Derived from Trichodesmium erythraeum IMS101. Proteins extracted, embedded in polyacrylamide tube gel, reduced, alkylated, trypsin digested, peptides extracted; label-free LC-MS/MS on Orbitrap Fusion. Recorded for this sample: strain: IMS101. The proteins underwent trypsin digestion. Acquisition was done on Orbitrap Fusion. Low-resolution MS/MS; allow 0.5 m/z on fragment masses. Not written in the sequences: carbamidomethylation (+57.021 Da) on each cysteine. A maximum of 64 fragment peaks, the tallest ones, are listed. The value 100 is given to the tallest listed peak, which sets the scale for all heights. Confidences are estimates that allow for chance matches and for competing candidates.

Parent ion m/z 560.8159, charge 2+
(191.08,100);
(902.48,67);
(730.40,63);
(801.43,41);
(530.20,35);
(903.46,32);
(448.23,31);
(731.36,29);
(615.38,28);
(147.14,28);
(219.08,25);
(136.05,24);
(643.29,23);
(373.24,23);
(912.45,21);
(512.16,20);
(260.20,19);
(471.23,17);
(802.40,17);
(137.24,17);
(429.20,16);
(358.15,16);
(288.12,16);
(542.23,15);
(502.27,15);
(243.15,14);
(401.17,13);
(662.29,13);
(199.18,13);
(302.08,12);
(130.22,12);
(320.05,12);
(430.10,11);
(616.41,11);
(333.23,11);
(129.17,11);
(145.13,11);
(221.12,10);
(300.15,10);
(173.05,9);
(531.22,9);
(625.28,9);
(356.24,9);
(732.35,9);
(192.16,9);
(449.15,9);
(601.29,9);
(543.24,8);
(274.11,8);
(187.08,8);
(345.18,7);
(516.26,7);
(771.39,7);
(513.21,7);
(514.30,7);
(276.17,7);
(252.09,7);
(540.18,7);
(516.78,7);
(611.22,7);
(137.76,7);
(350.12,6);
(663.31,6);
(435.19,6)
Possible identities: {"AFTADLEIIK": "99%"}
PTMs: none
Theoretical neutral mass: 1119.6176 Da
Error: -0.3 ppm
Cleavages seen: 8 of 9
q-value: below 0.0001
Taxon: Trichodesmium erythraeum
Observed mass: 1119.617 Da
Order taken from the database: A1-F2
Interpreted peaks:
  191.08 a2
  902.48 y8
  730.40 y6
  801.43 y7
  903.46 y8 iso1
  731.36 y6 iso1
  615.38 y5
  147.14 y1
  219.08 b2
  373.24 y3
  260.20 y2
  802.40 y7 iso1
  502.27 y4
  243.15 y2-NH3
  401.17 y7++
  302.08 b3-H2O
  320.05 b3
  616.41 y5 iso1
  356.24 y3-NH3
  601.29 b6-H2O
  516.26 y9-H2O++